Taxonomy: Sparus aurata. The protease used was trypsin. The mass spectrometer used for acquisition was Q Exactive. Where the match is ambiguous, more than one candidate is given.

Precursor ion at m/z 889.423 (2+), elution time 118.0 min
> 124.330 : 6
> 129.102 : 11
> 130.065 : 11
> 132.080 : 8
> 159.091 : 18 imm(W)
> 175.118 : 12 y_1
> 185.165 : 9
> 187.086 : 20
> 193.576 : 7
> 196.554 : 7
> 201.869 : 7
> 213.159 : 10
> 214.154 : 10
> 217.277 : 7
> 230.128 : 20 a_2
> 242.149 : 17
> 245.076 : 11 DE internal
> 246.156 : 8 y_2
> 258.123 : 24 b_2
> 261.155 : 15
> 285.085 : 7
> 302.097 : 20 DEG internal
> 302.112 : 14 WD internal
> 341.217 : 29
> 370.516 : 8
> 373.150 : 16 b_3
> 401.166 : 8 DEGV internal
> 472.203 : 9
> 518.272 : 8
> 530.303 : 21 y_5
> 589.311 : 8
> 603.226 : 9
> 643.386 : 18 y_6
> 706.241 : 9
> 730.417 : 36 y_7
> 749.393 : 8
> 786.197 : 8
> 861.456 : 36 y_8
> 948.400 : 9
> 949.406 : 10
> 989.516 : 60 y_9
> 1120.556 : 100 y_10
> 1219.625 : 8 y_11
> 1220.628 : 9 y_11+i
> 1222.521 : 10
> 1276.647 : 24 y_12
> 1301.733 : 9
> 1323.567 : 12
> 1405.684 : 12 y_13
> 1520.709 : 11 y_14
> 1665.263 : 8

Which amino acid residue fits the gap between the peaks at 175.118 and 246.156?
Gap: 71.038 | Match: alanine (A) | Residue mass: 71.037

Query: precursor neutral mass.
1776.831 Da. Working: subtract the proton mass 1.00728 from the m/z, then multiply by 2.

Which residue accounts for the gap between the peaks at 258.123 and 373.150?
Observed difference: 115.027. Matching residue: aspartate (D). Residue mass: 115.027.

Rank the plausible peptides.
AWDEGVMQMSLGQVAR (confidence 99%)

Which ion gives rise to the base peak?
The ion y_10 gives the peak at m/z 1120.556; it corresponds to the last 10 residues (MQMSLGQVAR), charge 1+.

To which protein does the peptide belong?
peptidylprolyl isomerase (LOC115572251, A0A671TUY9), residues 59 to 74.

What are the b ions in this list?
b2 and b3.

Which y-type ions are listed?
y1, y2, y5, y6, y7, y8, y9, y10, y11, y12, y13 and y14.